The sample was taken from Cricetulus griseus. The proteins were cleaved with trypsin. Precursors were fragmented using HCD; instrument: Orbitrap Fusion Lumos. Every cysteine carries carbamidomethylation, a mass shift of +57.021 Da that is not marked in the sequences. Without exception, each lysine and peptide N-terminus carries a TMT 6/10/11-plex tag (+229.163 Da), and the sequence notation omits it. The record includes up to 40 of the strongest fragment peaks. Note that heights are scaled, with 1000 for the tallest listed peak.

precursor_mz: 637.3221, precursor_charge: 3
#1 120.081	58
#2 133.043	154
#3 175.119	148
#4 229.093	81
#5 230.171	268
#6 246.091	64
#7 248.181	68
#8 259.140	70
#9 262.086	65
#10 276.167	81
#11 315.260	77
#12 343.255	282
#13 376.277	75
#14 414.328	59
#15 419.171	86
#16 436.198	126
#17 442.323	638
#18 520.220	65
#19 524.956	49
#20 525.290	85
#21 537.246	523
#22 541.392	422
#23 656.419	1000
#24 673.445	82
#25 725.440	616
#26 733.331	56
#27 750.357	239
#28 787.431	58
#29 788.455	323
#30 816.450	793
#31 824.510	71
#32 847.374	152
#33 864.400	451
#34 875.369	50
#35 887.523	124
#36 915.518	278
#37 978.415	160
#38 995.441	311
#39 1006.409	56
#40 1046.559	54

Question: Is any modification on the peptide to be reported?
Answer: No reportable modification.

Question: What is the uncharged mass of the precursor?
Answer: 1908.944 Da, calculated as (m/z − 1.00728) × 3.

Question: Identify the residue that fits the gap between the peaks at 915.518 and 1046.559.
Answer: A difference of 131.041 is observed; it matches methionine (M), residue mass 131.040.

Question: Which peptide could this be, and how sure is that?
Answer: LVVDCVMNNVTCTR
Estimated confidence: 0.99

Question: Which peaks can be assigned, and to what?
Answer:
b4 656.419
b5 816.450
b2 442.323
y4 537.246
y7 864.400
b3 541.392
a5 788.455
y8 995.441
b1 343.255
b6 915.518
intact tag 230.171
y6 750.357
y8-NH3 978.415
C(cam) immonium 133.043
y7-NH3 847.374
y1 175.119
y3 436.198
a6 887.523
y3-NH3 419.171
y2 276.167
internal NN 229.093
a1 315.260
y2-NH3 259.140
internal TC 262.086
y4-NH3 520.220
internal MN 246.091
a2 414.328
y6-NH3 733.331
b7 1046.559

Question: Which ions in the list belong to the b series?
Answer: b1, b2, b3, b4, b5, b6 and b7.

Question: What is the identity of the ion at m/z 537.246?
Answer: What appears at m/z 537.246 is y4, namely the last 4 residues (TCTR), charge 1+.